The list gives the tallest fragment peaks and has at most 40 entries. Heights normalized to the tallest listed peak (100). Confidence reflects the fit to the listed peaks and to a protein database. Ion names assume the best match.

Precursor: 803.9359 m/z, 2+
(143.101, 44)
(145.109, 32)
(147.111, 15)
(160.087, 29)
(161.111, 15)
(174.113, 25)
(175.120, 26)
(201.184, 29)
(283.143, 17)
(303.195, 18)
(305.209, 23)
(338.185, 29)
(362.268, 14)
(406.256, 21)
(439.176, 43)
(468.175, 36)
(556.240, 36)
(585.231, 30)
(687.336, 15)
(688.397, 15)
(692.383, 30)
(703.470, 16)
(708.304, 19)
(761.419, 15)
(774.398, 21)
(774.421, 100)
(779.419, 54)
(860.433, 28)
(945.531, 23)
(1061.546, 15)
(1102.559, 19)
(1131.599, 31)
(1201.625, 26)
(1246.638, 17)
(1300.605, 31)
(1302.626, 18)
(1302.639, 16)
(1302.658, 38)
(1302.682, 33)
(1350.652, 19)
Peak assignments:
ion	m/z
y1	175.120
y8	860.433
y10	1102.559
y11	1201.625
b1	406.256
Assignment: (+304.21)-TVIEPMASEGLR
Reliability: 90%
Modified residues: an iTRAQ 8-plex tag on the N-terminus
Chemical formula: C62[13C]7H119N18[15N]O22S
Error: -8.1 ppm
Cleavages seen: 4 of 11
Organism: Mus musculus

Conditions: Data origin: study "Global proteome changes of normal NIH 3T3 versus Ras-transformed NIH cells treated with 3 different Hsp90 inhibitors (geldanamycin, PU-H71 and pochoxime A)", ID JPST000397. Sample source (organism): Mus musculus. Sample details: material: cultured fibroblast cells; time: 24 h treatment; medium: DMEM with 10% fetal bovine serum; mixed in run: normal NIH-3T3 and Ras-transformed NIH-3T3 cells treated with vehicle (DMSO), geldanamycin, PU-H71 or pochoxime A. Digestion: trypsin. Data acquired on TripleTOF 5600.